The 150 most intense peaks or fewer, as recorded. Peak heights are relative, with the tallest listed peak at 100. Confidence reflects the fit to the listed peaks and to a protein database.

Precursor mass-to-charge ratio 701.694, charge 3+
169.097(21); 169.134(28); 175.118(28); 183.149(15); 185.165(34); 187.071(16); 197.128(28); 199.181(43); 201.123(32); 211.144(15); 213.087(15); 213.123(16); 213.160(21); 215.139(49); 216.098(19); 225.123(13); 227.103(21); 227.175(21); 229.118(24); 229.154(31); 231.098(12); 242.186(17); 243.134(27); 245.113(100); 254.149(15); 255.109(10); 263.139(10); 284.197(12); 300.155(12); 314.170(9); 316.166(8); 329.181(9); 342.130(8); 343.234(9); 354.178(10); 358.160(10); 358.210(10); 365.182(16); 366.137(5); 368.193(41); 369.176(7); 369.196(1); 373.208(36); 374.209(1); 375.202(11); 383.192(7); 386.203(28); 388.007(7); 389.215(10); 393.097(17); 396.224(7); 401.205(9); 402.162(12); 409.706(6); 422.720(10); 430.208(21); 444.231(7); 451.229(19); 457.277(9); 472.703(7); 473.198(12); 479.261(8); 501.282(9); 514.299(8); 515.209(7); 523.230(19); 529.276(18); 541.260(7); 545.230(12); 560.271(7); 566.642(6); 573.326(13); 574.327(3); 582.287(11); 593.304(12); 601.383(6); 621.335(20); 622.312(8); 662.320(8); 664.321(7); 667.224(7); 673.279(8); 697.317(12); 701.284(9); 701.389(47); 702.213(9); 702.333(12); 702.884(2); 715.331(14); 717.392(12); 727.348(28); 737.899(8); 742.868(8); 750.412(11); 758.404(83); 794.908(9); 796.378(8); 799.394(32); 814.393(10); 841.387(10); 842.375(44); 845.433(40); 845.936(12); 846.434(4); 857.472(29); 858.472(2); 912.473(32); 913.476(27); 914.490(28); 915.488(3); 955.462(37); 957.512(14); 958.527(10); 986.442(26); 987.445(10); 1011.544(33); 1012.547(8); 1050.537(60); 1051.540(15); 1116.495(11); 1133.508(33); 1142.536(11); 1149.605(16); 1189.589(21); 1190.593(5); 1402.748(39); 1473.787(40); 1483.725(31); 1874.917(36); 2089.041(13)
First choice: ELASQADVDGFLVGGASLKPE - very high
Calculated mass: 2102.0532 Da
Matched intensity: 25%
Backbone bonds with an ion: 12 of 20
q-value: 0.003
Cleavage: one end was not made by the enzyme
Order not shown by the fragments: E1-L2, Q5-D7, D9-G10, G14-A16, S17-L18, P20-E21
Peak labels:
a(2)	215.139
internal-GAS	216.098
b(2)-H2O	225.123
y(2)-H2O	227.103
b(2)	243.134
y(2)	245.113
b(3)	314.170
internal-GASL	329.181
y(3)	373.208
y(3) M+1	374.209
b(4)-H2O	383.192
b(4)	401.205
internal-SQAD	402.162
y(5)	573.326
y(5) M+1	574.327
b(6)-H2O	582.287
b(7)-H2O	697.317
b(7)	715.331
y(8)	758.404
b(8)-H2O	796.378
b(8)	814.393
y(9)	857.472
y(9) M+1	858.472
b(10)	986.442
b(10) M+1	987.445
b(11)	1133.508

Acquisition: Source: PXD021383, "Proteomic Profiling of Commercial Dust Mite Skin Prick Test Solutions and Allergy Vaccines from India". Conditions of this sample: extract: tryptic digest. Digestion enzyme: trypsin. The spectra were recorded on Q Exactive.